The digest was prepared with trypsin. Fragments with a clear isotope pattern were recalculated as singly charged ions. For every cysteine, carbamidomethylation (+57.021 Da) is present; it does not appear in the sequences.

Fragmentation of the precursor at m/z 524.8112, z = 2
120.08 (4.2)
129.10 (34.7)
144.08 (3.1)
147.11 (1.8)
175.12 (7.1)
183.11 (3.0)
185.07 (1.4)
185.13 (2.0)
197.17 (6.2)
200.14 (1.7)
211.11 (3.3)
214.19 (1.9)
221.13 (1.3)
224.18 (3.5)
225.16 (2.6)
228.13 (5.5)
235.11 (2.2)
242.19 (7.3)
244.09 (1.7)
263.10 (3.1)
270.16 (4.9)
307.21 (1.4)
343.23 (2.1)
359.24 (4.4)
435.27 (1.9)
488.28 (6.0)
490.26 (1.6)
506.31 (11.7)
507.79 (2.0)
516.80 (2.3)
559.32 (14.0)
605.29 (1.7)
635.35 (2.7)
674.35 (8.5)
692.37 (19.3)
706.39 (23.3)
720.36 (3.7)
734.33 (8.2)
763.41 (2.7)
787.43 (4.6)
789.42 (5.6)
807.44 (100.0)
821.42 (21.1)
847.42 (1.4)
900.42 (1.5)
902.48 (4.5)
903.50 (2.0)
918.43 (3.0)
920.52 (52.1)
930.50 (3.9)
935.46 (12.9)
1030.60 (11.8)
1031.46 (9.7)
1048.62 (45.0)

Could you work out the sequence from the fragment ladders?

Charge 2+ and m/z 524.8112 put the neutral mass of the precursor at 1047.608 Da.

y ladder, starting at 19.018 for water plus a proton, read from the C-terminus:
y1 175.12: +156.10 = R
y3 359.24: +184.12 = maybe A + L/I; order not shown
y4 488.28: +129.04 = E
y5 559.32: +71.04 = A
y6 706.39: +147.07 = F
y7 807.44: +101.05 = T
y8 920.52: +113.08 = L/I
Whole peptide (MH+) minus the last y ion: 128.10 = K

b ladder, read from the N-terminal end, beginning with a proton (1.007):
b2 242.19: +241.18 = maybe K + L/I; order not shown
b3 343.23: +101.04 = T

Partial sequence: KLTFAE{184.12}R. Leu and Ile weigh the same, so both are written L.

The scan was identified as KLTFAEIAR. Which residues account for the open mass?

Gap 184.12 -> IA (184.121)
Whole peptide: calculated 1047.608 Da, measured 1047.608.

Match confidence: 99%
Fragment assignments:
807.44 y7+
920.52 y8+
1048.62 p+
706.39 y6+
559.32 y5+
242.19 b2+
175.12 y1+
488.28 y4+
789.42 y7-H2O+
359.24 y3+
120.08 immonium F
224.18 b2-H2O+
225.16 b2-NH3+
343.23 b3+
903.50 y8-NH3+
185.13 internal-IA
214.19 a2+